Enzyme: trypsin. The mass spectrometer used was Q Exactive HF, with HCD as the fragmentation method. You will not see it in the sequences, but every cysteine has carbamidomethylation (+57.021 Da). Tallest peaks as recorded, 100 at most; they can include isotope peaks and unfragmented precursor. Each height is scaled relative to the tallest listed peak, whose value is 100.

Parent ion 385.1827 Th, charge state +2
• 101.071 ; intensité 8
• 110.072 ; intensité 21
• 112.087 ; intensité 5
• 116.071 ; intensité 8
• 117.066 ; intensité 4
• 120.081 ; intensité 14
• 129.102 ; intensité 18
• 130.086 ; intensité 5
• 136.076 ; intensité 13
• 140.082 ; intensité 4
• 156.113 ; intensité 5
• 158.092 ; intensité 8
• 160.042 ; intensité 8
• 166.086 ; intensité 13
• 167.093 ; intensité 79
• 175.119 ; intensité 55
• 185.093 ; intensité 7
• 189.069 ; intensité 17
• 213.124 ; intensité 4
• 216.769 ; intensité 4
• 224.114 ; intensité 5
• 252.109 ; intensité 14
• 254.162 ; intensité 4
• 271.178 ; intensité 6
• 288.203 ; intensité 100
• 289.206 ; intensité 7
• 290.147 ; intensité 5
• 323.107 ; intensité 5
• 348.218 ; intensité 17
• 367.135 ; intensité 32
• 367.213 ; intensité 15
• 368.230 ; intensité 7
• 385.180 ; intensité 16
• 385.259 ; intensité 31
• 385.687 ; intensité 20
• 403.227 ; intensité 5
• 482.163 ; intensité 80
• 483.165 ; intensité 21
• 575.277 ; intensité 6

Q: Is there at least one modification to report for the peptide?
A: No, none.

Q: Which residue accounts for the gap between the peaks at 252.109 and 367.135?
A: The difference is 115.026, which corresponds to aspartate (D), residue mass 115.027.

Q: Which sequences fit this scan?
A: {"GHGDLDR": "95%"}

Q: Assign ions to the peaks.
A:
167.093: a(2)
175.119: y(1)
367.135: b(4)
110.072: Imm-H
385.180: precursor²⁺
252.109: b(3)
158.092: y(1)-NH3
575.277: y(5)
290.147: y(2)
224.114: a(3)
112.087: Imm-R-NH3
403.227: y(3)

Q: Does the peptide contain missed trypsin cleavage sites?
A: None present.

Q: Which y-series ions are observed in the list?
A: y1, y2, y3 and y5.